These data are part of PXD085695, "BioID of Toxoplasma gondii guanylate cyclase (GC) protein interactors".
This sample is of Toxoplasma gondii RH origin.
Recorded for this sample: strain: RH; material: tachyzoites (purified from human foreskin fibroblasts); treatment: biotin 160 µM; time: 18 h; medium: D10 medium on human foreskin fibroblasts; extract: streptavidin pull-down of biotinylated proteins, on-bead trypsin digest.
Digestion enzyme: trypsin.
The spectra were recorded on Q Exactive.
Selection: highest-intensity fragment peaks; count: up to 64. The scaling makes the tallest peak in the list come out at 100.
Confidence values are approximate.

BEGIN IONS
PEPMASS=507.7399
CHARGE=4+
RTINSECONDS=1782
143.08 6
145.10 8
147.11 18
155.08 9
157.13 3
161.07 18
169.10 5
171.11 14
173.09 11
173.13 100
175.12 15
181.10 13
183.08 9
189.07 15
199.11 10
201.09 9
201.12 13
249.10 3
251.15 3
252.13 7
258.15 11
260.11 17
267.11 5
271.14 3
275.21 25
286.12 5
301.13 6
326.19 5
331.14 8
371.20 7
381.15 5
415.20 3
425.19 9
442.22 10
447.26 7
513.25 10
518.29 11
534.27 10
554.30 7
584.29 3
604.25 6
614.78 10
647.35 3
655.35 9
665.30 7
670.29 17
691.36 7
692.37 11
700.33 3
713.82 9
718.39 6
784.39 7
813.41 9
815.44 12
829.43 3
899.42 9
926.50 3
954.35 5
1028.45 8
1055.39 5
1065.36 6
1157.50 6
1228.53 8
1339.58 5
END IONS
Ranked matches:
  SLGMAAAPTAEEDEHAGDKK (prob. 99%)
Modifications: none
Molecular formula: C83H134N24O33S
Monoisotopic mass: 2026.9266 Da
Error: +1.9 ppm
Bonds covered: 14 of 19
Explained peaks:
m/z 143.08: internal AA
m/z 145.10: internal TA-CO
m/z 147.11: y1
m/z 155.08: internal TA-H2O
m/z 161.07: internal GM-CO
m/z 169.10: internal AP
m/z 171.11: internal LG
m/z 173.09: internal TA
m/z 173.13: a2
m/z 181.10: internal PT-H2O
m/z 183.08: internal AE-H2O
m/z 189.07: internal GM
m/z 199.11: internal PT
m/z 201.09: internal AE
m/z 201.12: b2
m/z 249.10: internal EH-H2O
m/z 258.15: b3
m/z 260.11: internal GMA
m/z 267.11: internal EH
m/z 275.21: y2
m/z 331.14: internal GMAA
m/z 381.15: internal HAGD
m/z 442.22: b5-H2O
m/z 447.26: y4
m/z 513.25: b6-H2O
m/z 518.29: y5
m/z 584.29: b7-H2O
m/z 614.78: y11^2+
m/z 655.35: y6
m/z 665.30: y12^2+
m/z 713.82: y13^2+
m/z 784.39: y7
m/z 899.42: y8
m/z 1028.45: y9
m/z 1157.50: y10
m/z 1228.53: y11